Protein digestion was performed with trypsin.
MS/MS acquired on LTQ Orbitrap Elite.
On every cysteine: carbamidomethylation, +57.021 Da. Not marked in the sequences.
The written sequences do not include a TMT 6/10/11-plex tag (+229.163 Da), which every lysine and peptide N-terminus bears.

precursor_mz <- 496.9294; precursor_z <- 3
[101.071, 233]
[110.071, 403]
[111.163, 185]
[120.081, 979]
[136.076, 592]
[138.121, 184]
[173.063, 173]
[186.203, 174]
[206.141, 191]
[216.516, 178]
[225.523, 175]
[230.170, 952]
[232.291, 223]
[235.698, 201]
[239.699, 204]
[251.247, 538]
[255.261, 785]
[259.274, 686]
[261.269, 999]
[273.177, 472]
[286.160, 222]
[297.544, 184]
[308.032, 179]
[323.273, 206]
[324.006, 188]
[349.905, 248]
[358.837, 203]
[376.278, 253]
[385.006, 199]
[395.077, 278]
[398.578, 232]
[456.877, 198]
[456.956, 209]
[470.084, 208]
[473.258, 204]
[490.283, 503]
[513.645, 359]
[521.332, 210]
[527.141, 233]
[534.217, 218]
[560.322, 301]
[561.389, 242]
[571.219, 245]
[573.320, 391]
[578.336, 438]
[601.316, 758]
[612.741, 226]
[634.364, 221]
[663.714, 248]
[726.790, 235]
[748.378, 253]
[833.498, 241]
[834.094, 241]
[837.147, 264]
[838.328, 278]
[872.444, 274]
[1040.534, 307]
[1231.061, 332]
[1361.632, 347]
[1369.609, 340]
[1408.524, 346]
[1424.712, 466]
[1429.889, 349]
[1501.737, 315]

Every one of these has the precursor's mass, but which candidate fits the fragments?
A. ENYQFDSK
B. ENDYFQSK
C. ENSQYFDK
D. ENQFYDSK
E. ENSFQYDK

Pick D, ENQFYDSK. Looking at matched b and y ions, we get 3 for A, 2 for B, 2 for C, 5 for D and 2 for E.

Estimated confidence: high, 90%
Matched peaks:
mz,ion
101.071,immonium Q
120.081,immonium F
136.076,immonium Y
230.170,cleaved tag
376.278,y1
473.258,b2
560.322,y3-H2O
573.320,a3
578.336,y3
601.316,b3
748.378,b4